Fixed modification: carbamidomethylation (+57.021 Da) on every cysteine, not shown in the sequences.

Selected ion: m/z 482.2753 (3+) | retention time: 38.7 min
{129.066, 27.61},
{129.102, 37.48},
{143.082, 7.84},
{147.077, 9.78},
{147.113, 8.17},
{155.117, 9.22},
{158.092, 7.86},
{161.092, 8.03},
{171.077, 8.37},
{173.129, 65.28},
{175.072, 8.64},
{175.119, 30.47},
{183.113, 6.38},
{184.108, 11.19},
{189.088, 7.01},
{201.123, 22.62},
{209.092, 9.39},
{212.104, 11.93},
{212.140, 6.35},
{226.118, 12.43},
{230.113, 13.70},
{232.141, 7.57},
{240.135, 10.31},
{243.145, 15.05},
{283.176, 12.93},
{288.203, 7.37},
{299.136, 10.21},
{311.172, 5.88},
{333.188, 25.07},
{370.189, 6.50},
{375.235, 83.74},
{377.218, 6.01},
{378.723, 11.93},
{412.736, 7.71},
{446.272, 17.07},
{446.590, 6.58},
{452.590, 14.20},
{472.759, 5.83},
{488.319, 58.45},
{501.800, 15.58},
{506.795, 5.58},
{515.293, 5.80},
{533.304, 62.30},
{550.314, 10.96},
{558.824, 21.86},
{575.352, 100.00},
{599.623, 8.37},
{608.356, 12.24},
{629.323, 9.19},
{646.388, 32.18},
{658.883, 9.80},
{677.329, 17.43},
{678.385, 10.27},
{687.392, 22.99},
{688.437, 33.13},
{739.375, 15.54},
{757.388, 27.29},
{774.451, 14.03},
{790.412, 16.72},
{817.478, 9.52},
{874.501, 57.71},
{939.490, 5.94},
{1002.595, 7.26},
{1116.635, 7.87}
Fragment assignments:
129.07 → b2
158.09 → y1-NH3
173.13 → int(TV-CO)
175.12 → y1
183.11 → int(TV-H2O)
201.12 → int(TV)
212.10 → b3-H2O
230.11 → b3
243.15 → int(NK)
288.20 → y2
311.17 → b4-H2O
370.19 → b8-H2O++
375.24 → y3
488.32 → y4
501.80 → y9++
550.31 → y10-NH3++
558.82 → y10++
575.35 → y5
608.36 → y11++
658.88 → y12++
678.39 → y13-H2O++
687.39 → y13++
688.44 → y6
739.38 → b8-H2O
757.39 → b8
817.48 → y7
874.50 → y8
939.49 → b10-H2O
1002.60 → y9
1116.64 → y10
Candidates, best first:
#1 AGTVNKGELSISLR: 99%
Mods: none
Molecular formula: C61H109N19O21
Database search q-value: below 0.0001
Source protein: Alpha-2-macroglobulin (LOC127362918, A0A8P4G962)
Protein's organism: Dicentrarchus labrax
Precursor neutral mass: 1443.804 Da

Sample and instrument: The sample was sourced from Dicentrarchus labrax. Experimental condition: material: blood serum. Protease for the digest: trypsin. Acquisition was done on Orbitrap Exploris 480.